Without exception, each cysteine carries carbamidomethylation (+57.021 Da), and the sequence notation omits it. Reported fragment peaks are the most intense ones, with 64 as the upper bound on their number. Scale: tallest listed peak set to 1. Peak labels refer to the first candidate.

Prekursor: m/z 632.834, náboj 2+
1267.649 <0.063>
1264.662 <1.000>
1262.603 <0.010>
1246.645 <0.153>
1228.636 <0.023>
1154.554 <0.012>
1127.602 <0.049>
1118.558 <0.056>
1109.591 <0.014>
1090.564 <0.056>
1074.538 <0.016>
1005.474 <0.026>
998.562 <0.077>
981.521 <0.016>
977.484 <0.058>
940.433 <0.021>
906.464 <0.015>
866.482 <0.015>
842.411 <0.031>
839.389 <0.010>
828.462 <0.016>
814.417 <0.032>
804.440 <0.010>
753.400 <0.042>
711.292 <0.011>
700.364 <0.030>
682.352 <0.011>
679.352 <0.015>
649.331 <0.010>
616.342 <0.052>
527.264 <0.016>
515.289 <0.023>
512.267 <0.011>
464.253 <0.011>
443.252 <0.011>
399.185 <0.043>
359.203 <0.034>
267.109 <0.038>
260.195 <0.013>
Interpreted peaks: 260.195 y2+; 267.109 b2+; 679.352 b6+; 700.364 y5+; 814.417 a7+; 828.462 y6+; 842.411 b7+; 977.484 a8+; 998.562 y8+; 1005.474 b8+; 1090.564 a9+; 1109.591 y9-H2O+; 1118.558 b9+; 1127.602 y9+; 1264.662 p+
Proposed peptide: HEGLKNYYLK, 0.99
Modifications: none | Elemental formula: C59H89N15O16 | Calculated monoisotopic mass: 1263.6612 Da | Intensity explained: 70% | Measured neutral mass: 1263.653 Da | Order not shown by the fragments: G3-L4

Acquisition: The sample under study is from Rattus norvegicus. Experimental condition: material: mesenteric artery; extract: anti-acetylated tubulin immunoprecipitation, trypsin and Glu-C digest. Enzyme used for proteolysis: trypsin. The experiment used timsTOF Pro as its mass spectrometer. Processing: isotope clusters collapsed and converted to charge 1; other peaks left as measured.